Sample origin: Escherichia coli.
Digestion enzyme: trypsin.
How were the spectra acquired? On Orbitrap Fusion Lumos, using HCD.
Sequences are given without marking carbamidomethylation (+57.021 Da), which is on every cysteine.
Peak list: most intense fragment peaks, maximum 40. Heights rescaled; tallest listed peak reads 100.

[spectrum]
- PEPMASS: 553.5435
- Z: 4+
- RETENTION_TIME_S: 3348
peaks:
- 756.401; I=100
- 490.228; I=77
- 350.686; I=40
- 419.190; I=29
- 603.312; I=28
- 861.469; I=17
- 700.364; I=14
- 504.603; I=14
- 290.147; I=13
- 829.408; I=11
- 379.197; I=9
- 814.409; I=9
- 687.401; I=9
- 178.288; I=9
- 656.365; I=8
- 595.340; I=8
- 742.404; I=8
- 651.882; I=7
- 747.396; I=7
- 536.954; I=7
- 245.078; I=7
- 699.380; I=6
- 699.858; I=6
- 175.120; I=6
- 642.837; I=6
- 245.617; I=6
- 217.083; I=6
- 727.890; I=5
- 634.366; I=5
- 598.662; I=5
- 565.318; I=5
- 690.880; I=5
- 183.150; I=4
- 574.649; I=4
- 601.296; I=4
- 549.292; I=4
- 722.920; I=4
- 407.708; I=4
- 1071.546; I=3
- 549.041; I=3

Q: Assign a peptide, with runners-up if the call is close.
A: DESIRLDKPVMLGGPLAEDR (prob. 99%)

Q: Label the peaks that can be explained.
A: y1 at 175.120, y2 at 290.147, y3 at 419.190, y4 at 490.228, y4++ at 245.617, y5 at 603.312, y6 at 700.364, y6++ at 350.686, y7++ at 379.197, y8 at 814.409, y8++ at 407.708, y18+++ at 656.365, b2 at 245.078, b5 at 601.296, b7 at 829.408, b11++ at 642.837, b12++ at 699.380, b13++ at 727.890, b14++ at 756.401, b14+++ at 504.603, b15+++ at 536.954, b16++ at 861.469, b16+++ at 574.649, b14-H2O++ at 747.396, a2 at 217.083, precursor-H2O++++ at 549.041, precursor-NH3++++ at 549.292

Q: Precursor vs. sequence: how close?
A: Against the calculated m/z of 553.5414, the error is +3.8 ppm.

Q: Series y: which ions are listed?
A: y1, y2, y3, y4, y5, y6, y7, y8 and y18.

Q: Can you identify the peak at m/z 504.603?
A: The peak at m/z 504.603 is b14+++: the first 14 residues (DESIRLDKPVMLGG), charge 3+.